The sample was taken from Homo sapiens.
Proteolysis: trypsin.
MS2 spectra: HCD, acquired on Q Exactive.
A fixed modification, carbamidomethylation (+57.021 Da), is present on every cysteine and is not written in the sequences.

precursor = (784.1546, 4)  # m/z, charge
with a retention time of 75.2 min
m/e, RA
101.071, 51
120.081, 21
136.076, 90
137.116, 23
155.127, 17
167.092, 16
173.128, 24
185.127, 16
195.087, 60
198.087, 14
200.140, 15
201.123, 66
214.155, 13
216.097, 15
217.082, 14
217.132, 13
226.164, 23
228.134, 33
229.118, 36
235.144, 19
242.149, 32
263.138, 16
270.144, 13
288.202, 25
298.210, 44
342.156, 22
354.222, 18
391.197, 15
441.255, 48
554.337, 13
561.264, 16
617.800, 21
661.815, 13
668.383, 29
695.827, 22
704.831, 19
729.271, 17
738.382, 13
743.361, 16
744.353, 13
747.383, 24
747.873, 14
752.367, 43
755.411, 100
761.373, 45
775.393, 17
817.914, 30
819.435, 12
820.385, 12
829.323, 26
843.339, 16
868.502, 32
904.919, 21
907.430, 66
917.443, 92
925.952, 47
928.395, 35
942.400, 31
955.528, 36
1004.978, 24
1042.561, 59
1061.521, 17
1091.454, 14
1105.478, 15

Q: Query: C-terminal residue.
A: Lysine (K)

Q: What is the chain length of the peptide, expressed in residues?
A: 28 residues.

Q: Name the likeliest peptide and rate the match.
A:
- GHFEEEK(+8)QQLSSLITDLQSSISNLSQAK(+8) - high

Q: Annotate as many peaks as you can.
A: 101.07 -> imm. Q; 120.08 -> imm. F; 137.12 -> y_1-H2O; 155.13 -> y_1; 167.09 -> a_2; 173.13 -> int(LS-CO); 195.09 -> b_2; 198.09 -> int(QS-H2O); 200.14 -> int(NL-CO); 201.12 -> int(LS); 214.16 -> int(QL-CO); 216.10 -> int(QS); 217.08 -> int(TD); 226.16 -> y_2; 228.13 -> int(NL); 229.12 -> int(DL); 242.15 -> int(QL); 342.16 -> b_3; 354.22 -> y_3; 441.26 -> y_4; 554.34 -> y_5; 561.26 -> b_9^2+; 617.80 -> b_10^2+; 668.38 -> y_6; 695.83 -> b_12-H2O^2+; 704.83 -> b_12^2+; 738.38 -> y_7-NH3; 752.37 -> b_13-H2O^2+; 755.41 -> y_7; 761.37 -> b_13^2+; 817.91 -> b_14^2+; 868.50 -> y_8; 917.44 -> b_16-NH3^2+; 925.95 -> b_16^2+; 955.53 -> y_9; 1042.56 -> y_10